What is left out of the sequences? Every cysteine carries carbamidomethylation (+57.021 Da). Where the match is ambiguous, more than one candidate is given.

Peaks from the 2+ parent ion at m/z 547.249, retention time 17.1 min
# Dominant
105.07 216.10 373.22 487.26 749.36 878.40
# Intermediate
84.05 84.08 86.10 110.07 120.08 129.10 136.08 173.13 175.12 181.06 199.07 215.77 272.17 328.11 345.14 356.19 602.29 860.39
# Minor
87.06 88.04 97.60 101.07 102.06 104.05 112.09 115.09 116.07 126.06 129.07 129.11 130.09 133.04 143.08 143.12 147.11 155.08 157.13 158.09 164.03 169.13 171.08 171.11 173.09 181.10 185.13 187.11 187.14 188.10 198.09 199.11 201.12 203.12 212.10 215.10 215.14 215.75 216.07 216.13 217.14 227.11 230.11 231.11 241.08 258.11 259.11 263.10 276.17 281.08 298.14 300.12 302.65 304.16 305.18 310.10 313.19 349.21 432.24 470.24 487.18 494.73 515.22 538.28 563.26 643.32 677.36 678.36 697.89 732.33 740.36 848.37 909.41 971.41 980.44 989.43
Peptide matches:
1) SQEFDNPTR [confident, 99%]
Mods: none
Monoisotopic mass: 1092.4836 Da
Bonds covered: 7 of 8
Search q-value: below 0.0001
From protein: ATP-dependent 6-phosphofructokinase (EmuJ_001128600, A0A068YG69)
Protein positions: 19-27
Protein's organism: Echinococcus multilocularis
Precursor neutral mass: 1092.483 Da
Order not shown by the fragments: S1-Q2
Peak assignments: y1 175.12 | y2 276.17 | y3 373.22 | y4 487.26 | y5 602.29 | y6 749.36 | y7 878.40 | b2 216.10 | b3 345.14 | y1-NH3 158.09 | y3-NH3 356.19 | y4-NH3 470.24 | y6-NH3 732.33 | y7-H2O 860.39 | y8-NH3 989.43 | y8-H2O++ 494.73 | b2-H2O 198.09 | b2-NH3 199.07 | b3-NH3 328.11 | a2 188.10 | internal-PT-CO 171.11 | internal-PT-H2O 181.10 | internal-PT 199.11 | internal-NP 212.10 | internal-QE-CO 230.11 | internal-QE 258.11 | internal-FD 263.10 | immonium E-H2O 84.05 | immonium N 87.06 | immonium D 88.04 | immonium Q 101.07 | immonium E 102.06 | immonium R-NH3 112.09 | immonium F 120.08 | immonium R 129.11

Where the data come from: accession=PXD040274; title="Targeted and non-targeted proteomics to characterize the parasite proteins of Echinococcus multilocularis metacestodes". The sample under study is from Echinococcus multilocularis. The proteins underwent trypsin digestion. Fragment ions were generated by HCD.